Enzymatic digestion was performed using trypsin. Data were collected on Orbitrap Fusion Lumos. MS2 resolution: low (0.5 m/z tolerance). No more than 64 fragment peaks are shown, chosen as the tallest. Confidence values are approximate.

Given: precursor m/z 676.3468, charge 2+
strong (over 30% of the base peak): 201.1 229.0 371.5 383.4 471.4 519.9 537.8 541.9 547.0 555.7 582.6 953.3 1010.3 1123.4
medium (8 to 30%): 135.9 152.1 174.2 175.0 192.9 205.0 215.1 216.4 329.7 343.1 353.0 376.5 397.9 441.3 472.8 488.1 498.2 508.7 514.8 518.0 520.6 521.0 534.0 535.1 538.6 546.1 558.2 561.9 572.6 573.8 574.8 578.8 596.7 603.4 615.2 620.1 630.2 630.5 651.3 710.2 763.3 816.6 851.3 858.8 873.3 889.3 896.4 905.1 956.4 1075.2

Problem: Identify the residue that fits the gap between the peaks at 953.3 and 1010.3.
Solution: The gap is 57.0, which matches glycine (G), residue mass 57.0.

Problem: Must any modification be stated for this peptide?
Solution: No, none to report.

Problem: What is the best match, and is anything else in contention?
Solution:
- VELGGADYSTLAR (near certain)

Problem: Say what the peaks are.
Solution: 135.9 (Imm-Y), 175.0 (y1), 201.1 (a2), 229.0 (b2), 547.0 (y5), 710.2 (y6), 896.4 (y8), 953.3 (y9), 1010.3 (y10), 1123.4 (y11)

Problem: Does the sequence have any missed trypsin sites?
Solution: The peptide contains none.

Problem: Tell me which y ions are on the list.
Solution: y1, y5, y6, y8, y9, y10 and y11.

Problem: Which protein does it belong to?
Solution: Efflux pump membrane transporter (acrB7b, Q0K5D5), residues 268 to 280.